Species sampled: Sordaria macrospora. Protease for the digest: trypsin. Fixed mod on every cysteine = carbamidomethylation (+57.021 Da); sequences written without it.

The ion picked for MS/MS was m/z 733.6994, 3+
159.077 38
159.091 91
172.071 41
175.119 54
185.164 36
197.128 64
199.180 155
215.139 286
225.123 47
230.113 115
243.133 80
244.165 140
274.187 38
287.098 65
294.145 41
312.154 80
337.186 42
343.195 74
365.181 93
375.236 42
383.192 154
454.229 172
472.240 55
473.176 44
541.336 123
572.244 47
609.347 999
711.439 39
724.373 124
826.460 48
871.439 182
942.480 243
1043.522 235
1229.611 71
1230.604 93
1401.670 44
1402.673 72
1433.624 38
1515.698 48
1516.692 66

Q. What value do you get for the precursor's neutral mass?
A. Using (m/z − 1.00728) × 3, the mass is 2198.076 Da.

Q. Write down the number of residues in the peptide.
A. 20 residues long.

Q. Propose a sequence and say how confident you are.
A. ELSAALVNGDWTAFDPHTVR
Reliability: firm, 99%

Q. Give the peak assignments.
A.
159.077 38 SA internal
159.091 91 immonium W
172.071 41 NG internal
175.119 54 y1
185.164 36 ?
197.128 64 ?
199.180 155 ?
215.139 286 a2
225.123 47 b2-H2O
230.113 115 SAA internal
243.133 80 b2
244.165 140 ?
274.187 38 y2
287.098 65 NGD internal
294.145 41 ?
312.154 80 b3-H2O
337.186 42 ?
343.195 74 LSAA internal
365.181 93 ?
375.236 42 y3
383.192 154 b4-H2O
454.229 172 b5-H2O
472.240 55 b5
473.176 44 NGDW internal
541.336 123 ?
572.244 47 ?
609.347 999 y5
711.439 39 ?
724.373 124 y6
826.460 48 ?
871.439 182 y7
942.480 243 y8
1043.522 235 y9
1229.611 71 y10
1230.604 93 y10 isotope
1401.670 44 y12
1402.673 72 y12 isotope
1433.624 38 ?
1515.698 48 y13
1516.692 66 y13 isotope

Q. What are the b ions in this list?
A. b2 and b5.